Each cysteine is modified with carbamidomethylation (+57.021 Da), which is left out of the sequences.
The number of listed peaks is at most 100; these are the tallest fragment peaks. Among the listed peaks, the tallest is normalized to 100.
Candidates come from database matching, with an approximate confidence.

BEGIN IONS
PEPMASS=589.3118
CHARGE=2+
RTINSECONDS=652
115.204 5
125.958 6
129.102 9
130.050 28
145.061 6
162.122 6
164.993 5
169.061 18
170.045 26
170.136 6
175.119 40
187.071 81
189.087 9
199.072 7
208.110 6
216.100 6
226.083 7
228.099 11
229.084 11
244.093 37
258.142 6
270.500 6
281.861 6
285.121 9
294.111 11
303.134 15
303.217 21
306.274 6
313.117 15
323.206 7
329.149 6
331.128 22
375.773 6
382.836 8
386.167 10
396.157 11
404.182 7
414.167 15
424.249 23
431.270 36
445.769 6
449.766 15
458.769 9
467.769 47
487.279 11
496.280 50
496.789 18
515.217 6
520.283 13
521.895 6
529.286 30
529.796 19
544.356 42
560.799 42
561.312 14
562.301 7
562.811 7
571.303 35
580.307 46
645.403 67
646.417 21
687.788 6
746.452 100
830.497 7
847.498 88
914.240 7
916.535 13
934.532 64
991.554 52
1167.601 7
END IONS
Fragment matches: y1 = 175.12, y2 = 303.22, y3 = 431.27, y4 = 544.36, y5 = 645.40, y5(2+) = 323.21, y6 = 746.45, y7 = 847.50, y7(2+) = 424.25, y8 = 934.53, y8(2+) = 467.77, y9 = 991.55, y9(2+) = 496.28, y10(2+) = 560.80, b2 = 187.07, b3 = 244.09, b4 = 331.13, y8-H2O(2+) = 458.77, y9-H2O(2+) = 487.28, b2-H2O = 169.06, b2-NH3 = 170.05, b3-H2O = 226.08, b4-H2O = 313.12, a3 = 216.10, p-H2O(2+) = 580.31, internal GS = 145.06, internal ST = 189.09
Suggested sequence: GQ[+0.9840]GSTTTLQKR, 99%
Chemical formula: C47H84N16O19 | Calculated mass: 1176.6099 Da | Mass error: -0.7 ppm | Matched intensity: 68% | Protein: Thyroglobulin (TG, P01266) | Residues: 1681-1691 | Protein's organism: Homo sapiens | Neutral mass: 1176.609 Da | Order not fixed by the main ion series: none

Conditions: Taxonomy: Homo sapiens. Peptides were generated by digestion with trypsin. The method of fragmentation was HCD.